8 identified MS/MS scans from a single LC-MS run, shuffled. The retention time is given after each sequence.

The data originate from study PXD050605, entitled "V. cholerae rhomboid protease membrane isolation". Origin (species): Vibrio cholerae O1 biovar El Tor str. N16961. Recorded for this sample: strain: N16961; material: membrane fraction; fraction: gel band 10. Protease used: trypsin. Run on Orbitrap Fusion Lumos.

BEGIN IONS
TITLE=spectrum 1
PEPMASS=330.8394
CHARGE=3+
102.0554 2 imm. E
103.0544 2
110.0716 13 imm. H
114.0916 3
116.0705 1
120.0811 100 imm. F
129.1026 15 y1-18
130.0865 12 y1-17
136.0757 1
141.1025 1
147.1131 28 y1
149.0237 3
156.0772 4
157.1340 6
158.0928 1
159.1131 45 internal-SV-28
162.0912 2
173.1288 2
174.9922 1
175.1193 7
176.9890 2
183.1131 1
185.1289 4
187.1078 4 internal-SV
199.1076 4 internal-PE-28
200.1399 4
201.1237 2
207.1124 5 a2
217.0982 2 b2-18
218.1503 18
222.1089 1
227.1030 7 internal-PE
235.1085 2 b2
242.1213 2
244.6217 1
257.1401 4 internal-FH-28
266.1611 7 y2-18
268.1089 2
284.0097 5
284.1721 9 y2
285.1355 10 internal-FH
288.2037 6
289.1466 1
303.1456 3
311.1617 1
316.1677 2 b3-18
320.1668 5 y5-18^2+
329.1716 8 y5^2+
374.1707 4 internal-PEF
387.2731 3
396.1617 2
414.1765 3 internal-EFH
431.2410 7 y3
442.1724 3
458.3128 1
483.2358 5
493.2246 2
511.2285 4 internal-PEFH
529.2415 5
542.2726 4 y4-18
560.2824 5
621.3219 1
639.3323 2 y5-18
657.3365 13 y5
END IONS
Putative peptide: FSVPEFHK - 0.99
RT (min): 18.1

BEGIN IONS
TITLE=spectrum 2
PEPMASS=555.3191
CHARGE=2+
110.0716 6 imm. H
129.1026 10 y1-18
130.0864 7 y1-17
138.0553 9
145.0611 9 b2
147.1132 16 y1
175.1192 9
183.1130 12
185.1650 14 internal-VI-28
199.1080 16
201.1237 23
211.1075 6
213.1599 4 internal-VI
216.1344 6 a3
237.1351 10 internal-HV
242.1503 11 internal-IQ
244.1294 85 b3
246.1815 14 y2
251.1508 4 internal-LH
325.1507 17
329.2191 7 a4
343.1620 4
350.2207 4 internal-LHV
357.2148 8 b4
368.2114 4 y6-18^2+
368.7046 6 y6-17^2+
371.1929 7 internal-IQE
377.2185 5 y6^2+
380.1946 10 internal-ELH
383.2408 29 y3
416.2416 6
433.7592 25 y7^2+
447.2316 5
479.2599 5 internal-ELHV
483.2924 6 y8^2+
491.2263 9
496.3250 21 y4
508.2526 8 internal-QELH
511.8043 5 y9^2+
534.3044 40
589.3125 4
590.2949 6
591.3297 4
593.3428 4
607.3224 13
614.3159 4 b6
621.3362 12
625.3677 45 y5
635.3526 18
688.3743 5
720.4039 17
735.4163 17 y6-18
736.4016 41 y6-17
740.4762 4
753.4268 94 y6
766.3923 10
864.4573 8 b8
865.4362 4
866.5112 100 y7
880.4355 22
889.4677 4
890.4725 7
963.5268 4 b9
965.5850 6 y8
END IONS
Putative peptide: SGVIQELHVK - 0.99
Likely also present: EVNMTPVYR (2+, m/z 554.78): y1 175.1192, b3 343.1620, y4 534.3044, y5 635.3526, y6 766.3923, y7 880.4355
RT (min): 16.6

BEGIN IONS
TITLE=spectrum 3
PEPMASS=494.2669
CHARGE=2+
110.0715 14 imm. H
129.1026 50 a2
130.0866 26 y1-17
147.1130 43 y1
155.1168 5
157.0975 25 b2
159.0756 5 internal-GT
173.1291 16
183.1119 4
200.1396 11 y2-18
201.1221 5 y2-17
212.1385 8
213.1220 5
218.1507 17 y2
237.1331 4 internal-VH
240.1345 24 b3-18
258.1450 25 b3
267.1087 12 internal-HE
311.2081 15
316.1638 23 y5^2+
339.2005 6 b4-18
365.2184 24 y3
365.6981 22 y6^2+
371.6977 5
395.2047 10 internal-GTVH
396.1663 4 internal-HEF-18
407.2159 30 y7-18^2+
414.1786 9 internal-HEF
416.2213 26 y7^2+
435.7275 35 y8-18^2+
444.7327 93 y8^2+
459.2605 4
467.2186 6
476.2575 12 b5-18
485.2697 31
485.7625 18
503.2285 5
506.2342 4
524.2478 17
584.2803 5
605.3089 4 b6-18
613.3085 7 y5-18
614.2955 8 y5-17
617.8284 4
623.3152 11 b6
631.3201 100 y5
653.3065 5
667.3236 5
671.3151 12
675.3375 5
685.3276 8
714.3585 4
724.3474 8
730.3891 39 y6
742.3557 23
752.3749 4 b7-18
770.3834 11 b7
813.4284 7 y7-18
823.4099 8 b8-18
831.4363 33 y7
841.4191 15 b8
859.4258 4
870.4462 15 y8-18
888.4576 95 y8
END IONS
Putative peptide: VGTVHEFAK - 0.99
RT (min): 13.1

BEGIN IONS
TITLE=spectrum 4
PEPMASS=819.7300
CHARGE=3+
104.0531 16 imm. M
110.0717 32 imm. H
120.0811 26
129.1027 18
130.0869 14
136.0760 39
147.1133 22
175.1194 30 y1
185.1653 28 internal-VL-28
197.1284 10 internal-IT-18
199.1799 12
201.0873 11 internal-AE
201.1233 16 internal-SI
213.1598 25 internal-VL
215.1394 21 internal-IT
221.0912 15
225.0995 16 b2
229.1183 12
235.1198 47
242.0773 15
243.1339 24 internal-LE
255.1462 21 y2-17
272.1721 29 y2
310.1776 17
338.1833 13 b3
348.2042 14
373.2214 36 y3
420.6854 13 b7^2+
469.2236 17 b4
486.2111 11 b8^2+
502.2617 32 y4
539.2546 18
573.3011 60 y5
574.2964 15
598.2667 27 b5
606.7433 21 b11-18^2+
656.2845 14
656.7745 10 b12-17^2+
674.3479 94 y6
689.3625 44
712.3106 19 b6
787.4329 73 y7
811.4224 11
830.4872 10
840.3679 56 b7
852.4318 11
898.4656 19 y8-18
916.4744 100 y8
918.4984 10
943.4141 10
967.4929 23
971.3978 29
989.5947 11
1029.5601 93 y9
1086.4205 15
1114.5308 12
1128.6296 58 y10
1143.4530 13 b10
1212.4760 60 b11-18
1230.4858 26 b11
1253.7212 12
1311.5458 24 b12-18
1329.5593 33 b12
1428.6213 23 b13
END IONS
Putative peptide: HSIMENQMDGSVVLEITAETPR - 0.99
RT (min): 22.4

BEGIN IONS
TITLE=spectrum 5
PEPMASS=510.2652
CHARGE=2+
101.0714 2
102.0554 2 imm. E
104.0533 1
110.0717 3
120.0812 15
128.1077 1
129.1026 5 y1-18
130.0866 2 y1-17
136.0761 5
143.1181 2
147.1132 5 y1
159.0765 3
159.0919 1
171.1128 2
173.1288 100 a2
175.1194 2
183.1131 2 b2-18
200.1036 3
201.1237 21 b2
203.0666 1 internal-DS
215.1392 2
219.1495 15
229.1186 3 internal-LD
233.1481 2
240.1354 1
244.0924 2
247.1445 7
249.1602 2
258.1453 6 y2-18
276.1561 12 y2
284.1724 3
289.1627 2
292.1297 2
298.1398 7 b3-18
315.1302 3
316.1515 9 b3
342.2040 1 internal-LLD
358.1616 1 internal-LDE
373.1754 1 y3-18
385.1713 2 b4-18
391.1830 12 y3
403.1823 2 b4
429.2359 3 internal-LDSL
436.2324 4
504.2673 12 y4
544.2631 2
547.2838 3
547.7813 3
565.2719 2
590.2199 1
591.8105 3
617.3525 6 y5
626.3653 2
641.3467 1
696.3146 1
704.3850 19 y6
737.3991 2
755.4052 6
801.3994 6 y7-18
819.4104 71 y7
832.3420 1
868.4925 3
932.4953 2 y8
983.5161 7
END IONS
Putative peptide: SLDSLLDEK - 0.99
Likely also present: SSHDYLEMEFGGR (3+, m/z 509.89): y1 175.1194, y3 289.1627, y4 436.2324, y5 565.2719, b5 590.2199, y6 696.3146
RT (min): 20.9

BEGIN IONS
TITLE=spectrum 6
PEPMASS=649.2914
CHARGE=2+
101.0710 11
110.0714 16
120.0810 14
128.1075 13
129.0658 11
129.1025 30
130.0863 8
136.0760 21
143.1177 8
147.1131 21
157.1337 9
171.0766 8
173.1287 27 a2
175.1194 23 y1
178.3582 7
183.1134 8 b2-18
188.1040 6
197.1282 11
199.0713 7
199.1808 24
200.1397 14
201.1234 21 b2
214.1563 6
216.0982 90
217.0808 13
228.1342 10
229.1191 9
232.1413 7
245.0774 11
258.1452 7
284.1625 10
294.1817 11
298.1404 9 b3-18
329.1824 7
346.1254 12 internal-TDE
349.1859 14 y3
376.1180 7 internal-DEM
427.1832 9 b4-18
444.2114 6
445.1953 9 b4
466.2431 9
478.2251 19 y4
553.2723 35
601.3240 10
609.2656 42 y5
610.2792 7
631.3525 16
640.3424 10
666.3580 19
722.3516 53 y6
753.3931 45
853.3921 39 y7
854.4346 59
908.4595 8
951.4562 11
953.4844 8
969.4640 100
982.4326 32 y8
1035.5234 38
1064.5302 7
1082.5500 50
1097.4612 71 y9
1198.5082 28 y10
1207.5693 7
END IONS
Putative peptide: VTDEMLMESSR - 0.99
RT (min): 17.9

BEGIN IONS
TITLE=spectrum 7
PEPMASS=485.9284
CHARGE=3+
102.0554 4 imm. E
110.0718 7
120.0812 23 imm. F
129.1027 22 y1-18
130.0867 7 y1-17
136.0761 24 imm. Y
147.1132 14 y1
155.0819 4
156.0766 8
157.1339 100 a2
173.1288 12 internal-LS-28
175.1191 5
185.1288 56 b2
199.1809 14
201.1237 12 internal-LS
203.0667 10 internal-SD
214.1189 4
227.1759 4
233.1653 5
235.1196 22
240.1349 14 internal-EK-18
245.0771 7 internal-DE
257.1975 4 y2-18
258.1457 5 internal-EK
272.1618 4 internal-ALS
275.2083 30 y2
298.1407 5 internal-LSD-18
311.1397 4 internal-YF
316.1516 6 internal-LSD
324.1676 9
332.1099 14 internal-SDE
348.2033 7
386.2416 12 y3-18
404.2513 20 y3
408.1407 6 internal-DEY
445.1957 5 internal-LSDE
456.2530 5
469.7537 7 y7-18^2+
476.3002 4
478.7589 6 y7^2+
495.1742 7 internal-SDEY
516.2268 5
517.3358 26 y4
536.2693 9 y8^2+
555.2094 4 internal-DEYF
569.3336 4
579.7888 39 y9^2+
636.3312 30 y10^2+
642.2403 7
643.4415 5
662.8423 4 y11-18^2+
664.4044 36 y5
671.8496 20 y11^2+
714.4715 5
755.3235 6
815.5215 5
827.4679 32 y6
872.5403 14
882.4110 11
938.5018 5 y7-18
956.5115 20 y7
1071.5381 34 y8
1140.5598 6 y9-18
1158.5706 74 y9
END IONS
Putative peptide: IALSDEYFIEKK - 0.99
RT (min): 20.4

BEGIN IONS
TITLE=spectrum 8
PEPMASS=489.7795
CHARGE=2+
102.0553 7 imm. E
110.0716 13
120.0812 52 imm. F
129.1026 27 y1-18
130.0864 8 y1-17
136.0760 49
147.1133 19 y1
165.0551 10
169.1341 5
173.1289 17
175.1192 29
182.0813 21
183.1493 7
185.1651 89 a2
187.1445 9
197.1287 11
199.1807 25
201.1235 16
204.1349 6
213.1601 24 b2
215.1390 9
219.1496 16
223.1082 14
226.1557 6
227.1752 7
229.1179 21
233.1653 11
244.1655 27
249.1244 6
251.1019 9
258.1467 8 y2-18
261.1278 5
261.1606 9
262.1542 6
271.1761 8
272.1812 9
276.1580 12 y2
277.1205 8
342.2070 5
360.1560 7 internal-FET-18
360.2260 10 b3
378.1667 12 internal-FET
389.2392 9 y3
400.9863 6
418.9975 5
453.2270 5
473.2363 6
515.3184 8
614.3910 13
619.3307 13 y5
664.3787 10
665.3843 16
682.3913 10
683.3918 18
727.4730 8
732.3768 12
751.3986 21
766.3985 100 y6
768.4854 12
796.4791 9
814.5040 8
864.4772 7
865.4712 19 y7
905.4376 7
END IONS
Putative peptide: LVFETLEK - 0.99
RT (min): 20.5